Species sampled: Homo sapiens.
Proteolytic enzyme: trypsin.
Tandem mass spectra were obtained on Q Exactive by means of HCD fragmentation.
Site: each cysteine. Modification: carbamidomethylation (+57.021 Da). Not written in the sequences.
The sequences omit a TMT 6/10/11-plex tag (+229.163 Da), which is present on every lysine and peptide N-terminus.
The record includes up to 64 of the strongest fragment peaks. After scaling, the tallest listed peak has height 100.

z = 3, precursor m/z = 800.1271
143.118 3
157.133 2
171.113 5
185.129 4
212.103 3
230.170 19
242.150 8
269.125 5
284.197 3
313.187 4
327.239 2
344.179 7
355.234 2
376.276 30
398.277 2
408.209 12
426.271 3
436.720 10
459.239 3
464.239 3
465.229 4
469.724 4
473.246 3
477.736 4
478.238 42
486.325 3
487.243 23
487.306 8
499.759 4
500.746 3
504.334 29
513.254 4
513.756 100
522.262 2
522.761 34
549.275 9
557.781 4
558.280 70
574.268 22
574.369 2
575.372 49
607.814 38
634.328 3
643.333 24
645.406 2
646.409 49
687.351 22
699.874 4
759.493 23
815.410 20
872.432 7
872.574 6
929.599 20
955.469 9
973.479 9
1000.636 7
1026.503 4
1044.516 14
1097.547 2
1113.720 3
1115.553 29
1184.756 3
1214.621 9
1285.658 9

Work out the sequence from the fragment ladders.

For the precursor at m/z 800.1271 in charge state 3+, the neutral mass is 2397.359 Da.

We read the y series from the C-terminus, starting from water plus a proton (19.018):
y1 376.276: +357.258 = K(+229.16)
y2 504.334: +128.058 = Q
y3 575.372: +71.038 = A
y4 646.409: +71.037 = A
y5 759.493: +113.084 = L/I
y6 872.574: +113.081 = L/I
y7 929.599: +57.025 = G
y8 1000.636: +71.037 = A
y9 1113.720: +113.084 = L/I
y10 1184.756: +71.036 = A
Step from the last y ion to MH+: 1213.61 = a gap, left open

b series read N-terminus first; origin at a proton (1.007):
b2 459.239: +458.232 = a gap that could be D + N, after taking off the terminal +229.16
b3 574.268: +115.029 = D
b4 687.351: +113.083 = L/I
b5 815.410: +128.059 = Q
b6 872.432: +57.022 = G
b7 973.479: +101.047 = T
b8 1044.516: +71.037 = A
b9 1115.553: +71.037 = A
b10 1214.621: +99.068 = V
b11 1285.658: +71.037 = A

From these steps alone: [gap 458.232]DLQGTAAVALAGLLAAQK. L is written for L/I.

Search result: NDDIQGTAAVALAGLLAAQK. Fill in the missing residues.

Gap 458.232 -> [+229.1629]-ND (458.233)
Whole peptide: calculated 2397.363 Da, measured 2397.359.

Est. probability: 0.99
Fragment annotation: 143.118: internal AV-CO, 157.133: internal AL-CO, 171.113: internal AV, 185.129: internal AL, 230.170: intact tag, 242.150: internal IQ, 284.197: internal VAL, 313.187: internal AAVA, 355.234: internal AVAL, 376.276: y1+, 459.239: b2+, 486.325: y2-H2O+, 487.306: y2-NH3+, 504.334: y2+, 574.268: b3+, 575.372: y3+, 646.409: y4+, 687.351: b4+, 759.493: y5+, 815.410: b5+, 872.432: b6+, 872.574: y6+, 929.599: y7+, 955.469: b7-H2O+, 973.479: b7+, 1000.636: y8+, 1026.503: b8-H2O+, 1044.516: b8+, 1097.547: b9-H2O+, 1113.720: y9+, 1115.553: b9+, 1184.756: y10+, 1214.621: b10+, 1285.658: b11+